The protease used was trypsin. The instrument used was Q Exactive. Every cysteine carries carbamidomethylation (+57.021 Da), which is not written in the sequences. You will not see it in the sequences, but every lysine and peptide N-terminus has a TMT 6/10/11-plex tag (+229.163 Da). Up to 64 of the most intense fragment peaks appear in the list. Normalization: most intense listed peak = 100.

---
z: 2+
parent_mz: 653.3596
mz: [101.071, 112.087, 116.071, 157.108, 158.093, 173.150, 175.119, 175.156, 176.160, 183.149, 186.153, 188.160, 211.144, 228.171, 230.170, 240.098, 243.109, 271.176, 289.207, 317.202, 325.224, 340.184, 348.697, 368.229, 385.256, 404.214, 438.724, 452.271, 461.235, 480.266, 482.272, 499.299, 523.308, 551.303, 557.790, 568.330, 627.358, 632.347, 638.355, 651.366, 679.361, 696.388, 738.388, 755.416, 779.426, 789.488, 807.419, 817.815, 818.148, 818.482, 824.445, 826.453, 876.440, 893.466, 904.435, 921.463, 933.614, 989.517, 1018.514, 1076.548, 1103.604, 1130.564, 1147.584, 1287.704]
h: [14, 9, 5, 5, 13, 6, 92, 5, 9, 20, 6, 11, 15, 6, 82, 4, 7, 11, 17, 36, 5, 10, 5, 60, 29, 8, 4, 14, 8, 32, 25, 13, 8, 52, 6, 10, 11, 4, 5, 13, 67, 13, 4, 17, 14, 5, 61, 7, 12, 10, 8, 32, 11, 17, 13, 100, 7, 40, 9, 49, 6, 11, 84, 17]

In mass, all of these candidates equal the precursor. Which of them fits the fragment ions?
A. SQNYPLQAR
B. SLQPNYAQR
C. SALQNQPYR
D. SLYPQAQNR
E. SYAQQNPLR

Answer: E, SYAQQNPLR.

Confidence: 0.99
Peaks accounted for: 101.071 is immonium Q; 112.087 is immonium R-NH3; 157.108 is y1-H2O; 158.093 is y1-NH3; 175.119 is y1; 183.149 is internal PL-CO; 211.144 is internal PL; 230.170 is cleaved tag; 243.109 is internal QN; 271.176 is y2-NH3; 289.207 is a1; 317.202 is b1; 368.229 is y3-NH3; 385.256 is y3; 452.271 is a2; 480.266 is b2; 482.272 is y4-NH3; 499.299 is y4; 523.308 is a3; 551.303 is b3; 627.358 is y5; 651.366 is a4; 679.361 is b4; 738.388 is y6-NH3; 755.416 is y6; 779.426 is a5; 807.419 is b5; 826.453 is y7; 893.466 is a6; 904.435 is b6-NH3; 921.463 is b6; 989.517 is y8; 1018.514 is b7